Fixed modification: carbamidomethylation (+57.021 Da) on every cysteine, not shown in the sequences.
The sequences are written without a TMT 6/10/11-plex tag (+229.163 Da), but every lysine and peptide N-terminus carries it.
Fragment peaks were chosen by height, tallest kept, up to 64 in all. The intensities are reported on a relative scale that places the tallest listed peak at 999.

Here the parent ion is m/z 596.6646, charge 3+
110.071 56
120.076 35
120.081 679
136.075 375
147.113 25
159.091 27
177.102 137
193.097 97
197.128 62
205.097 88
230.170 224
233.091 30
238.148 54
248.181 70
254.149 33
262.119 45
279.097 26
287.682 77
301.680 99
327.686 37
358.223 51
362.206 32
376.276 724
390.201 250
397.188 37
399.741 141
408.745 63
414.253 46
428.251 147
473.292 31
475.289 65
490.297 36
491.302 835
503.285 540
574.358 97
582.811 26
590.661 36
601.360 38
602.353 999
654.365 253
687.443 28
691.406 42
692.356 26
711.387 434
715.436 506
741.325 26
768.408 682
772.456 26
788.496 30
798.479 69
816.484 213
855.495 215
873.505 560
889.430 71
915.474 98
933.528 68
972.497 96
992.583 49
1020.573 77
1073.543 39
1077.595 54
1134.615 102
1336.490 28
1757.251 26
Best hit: CLVLTGFGGYDK (confidence 99%)
Calculated monoisotopic mass: 1786.9693 Da
Error: +1.5 ppm
Intensity explained: 85%
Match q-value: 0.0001
From protein: Enoyl reductase (ER) domain-containing protein (VAT1, A0ABI7WPM1)
Organism: Felis catus
Measured neutral mass: 1786.972 Da
Peak annotations:
110.071 56 none
120.076 35 none
120.081 679 F immonium
136.075 375 Y immonium
147.113 25 none
159.091 27 none
177.102 137 internal GF-CO
193.097 97 none
197.128 62 none
205.097 88 internal GF
230.170 224 whole tag
233.091 30 none
238.148 54 none
248.181 70 none
254.149 33 none
262.119 45 internal GFG
279.097 26 internal YD
287.682 77 none
301.680 99 none
327.686 37 y3^2+
358.223 51 none
362.206 32 a1
376.276 724 y1
390.201 250 b1
397.188 37 none
399.741 141 none
408.745 63 none
414.253 46 none
428.251 147 none
473.292 31 y2-H2O
475.289 65 a2
490.297 36 none
491.302 835 y2
503.285 540 b2
574.358 97 a3
582.811 26 none
590.661 36 parent-H2O^3+
601.360 38 none
602.353 999 b3
654.365 253 y3
687.443 28 a4
691.406 42 none
692.356 26 none
711.387 434 y4
715.436 506 b4
741.325 26 none
768.408 682 y5
772.456 26 none
788.496 30 none
798.479 69 b5-H2O
816.484 213 b5
855.495 215 b6-H2O
873.505 560 b6
889.430 71 none
915.474 98 y6
933.528 68 none
972.497 96 y7
992.583 49 a7
1020.573 77 b7
1073.543 39 y8
1077.595 54 b8
1134.615 102 b9
1336.490 28 none
1757.251 26 none

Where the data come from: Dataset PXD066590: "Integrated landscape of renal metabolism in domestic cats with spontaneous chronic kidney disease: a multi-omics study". Species sampled: Felis catus. Experimental condition: material: kidney medulla. The peptides come from proteins digested with trypsin. Spectra were acquired on Orbitrap Fusion Lumos.